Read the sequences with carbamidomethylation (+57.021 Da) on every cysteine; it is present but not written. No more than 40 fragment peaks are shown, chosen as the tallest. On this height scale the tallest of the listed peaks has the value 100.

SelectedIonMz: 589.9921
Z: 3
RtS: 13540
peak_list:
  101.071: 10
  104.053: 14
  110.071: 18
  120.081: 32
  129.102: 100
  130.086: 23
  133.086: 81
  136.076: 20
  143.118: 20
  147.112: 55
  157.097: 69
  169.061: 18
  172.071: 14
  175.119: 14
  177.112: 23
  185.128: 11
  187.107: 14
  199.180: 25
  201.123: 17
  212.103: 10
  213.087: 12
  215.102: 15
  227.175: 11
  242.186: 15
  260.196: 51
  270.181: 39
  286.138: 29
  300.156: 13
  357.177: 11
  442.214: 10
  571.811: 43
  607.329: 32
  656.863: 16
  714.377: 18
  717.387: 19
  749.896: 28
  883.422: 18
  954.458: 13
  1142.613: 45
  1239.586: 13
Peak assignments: a1 at 129.102; b1 at 157.097; y1 at 147.112; y2 at 260.196; y10 at 1142.613; y10++ at 571.811; b2 at 270.181; y11++ at 607.329; internal-ADV at 286.138; y14++ at 749.896; y1-NH3 at 130.086; y13++ at 714.377; y12++ at 656.863; a2 at 242.186; internal-DV at 215.102; internal-DV-CO at 187.107; internal-IAD at 300.156; internal-ADVA at 357.177; internal-IA at 185.128
Putative peptide: (carb)-LIADVAPSAIRENDIK (prob. 99%)
Formula: C76H130N22O26 | Monoisotopic mass: 1766.9527 Da | Backbone bonds with an ion: 8 of 15 | From protein: Flap endonuclease 1 (FEN1, P39748) | Protein positions: 9-24 | Species: Homo sapiens | Neutral mass: 1766.954 Da | Order not fixed by the main ion series: P7-D14

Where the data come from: Origin (species): Homo sapiens. Sample conditions: material: cell line; strain: TYKNUCP. For digestion, trypsin was used. The method of fragmentation was HCD.